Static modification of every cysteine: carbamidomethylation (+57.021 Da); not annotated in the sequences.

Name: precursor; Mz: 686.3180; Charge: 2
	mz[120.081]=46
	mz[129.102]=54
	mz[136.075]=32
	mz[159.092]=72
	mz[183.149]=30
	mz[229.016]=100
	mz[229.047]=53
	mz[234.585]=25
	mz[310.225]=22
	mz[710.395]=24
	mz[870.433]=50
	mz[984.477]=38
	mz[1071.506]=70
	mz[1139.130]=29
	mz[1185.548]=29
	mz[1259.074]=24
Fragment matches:
710.395 y5
870.433 y6 +C
984.477 y7 +N
1071.506 y8 +S
1185.548 y9 +N
120.081 immonium F
159.092 immonium W
Best match: WNSNCQFFIR
Reliability: high
Formula: C62H86N18O16S
Monoisotopic mass: 1370.6190 Da
Error: +1.8 ppm
Bonds covered: 5 of 9
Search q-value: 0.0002
Protein: Intersectin-1 (ITSN1, Q15811)
Location: 1643-1652
Species: Homo sapiens
Precursor neutral mass: 1370.621 Da
Order not shown by the fragments: Q6-R10

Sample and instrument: Organism of origin: Homo sapiens. Experimental condition: material: frontal cortex; clinical group: Alzheimer's disease. The peptides result from digestion with trypsin. Spectra were acquired by HCD fragmentation; the instrument was Orbitrap Eclipse.